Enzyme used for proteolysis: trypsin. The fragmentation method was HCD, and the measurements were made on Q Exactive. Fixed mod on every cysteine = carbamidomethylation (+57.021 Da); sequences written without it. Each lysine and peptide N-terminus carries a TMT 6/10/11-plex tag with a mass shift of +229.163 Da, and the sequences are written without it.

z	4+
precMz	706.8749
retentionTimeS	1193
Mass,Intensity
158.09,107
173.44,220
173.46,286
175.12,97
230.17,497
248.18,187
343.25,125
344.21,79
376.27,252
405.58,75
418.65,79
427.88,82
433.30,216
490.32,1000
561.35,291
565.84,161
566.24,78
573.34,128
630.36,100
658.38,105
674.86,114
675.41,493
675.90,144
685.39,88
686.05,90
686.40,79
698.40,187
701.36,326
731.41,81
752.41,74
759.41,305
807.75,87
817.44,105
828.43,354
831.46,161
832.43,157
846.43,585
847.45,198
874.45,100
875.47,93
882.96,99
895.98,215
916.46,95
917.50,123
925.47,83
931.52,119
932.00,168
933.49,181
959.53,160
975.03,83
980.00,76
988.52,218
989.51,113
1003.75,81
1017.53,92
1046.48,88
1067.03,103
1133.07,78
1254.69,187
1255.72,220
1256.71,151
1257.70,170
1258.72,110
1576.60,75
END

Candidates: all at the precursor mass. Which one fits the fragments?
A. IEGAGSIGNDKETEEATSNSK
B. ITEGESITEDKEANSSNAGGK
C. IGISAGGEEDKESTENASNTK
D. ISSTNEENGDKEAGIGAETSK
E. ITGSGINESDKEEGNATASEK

(B)
Totals of matched b and y ions: 2 for A, 16 for B, 2 for C, 3 for D and 2 for E.

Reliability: 0.99
Ions assigned:
376.27 → y_1
433.30 → y_2
490.32 → y_3
561.35 → y_4
675.41 → y_5
882.96 → y_13 2+
933.49 → y_14 2+
343.25 → b_1
573.34 → b_3
630.36 → b_4
759.41 → b_5
846.43 → b_6
959.53 → b_7
831.46 → b_11 2+
895.98 → b_12 2+
988.52 → b_14 2+
658.38 → y_5-NH3
832.43 → y_7-NH3
1017.53 → y_9-NH3
752.41 → y_11-NH3 2+
874.45 → y_13-NH3 2+
828.43 → b_6-H2O
980.00 → b_14-NH3 2+
1067.03 → b_16-NH3 2+
731.41 → a_5
230.17 → tag ion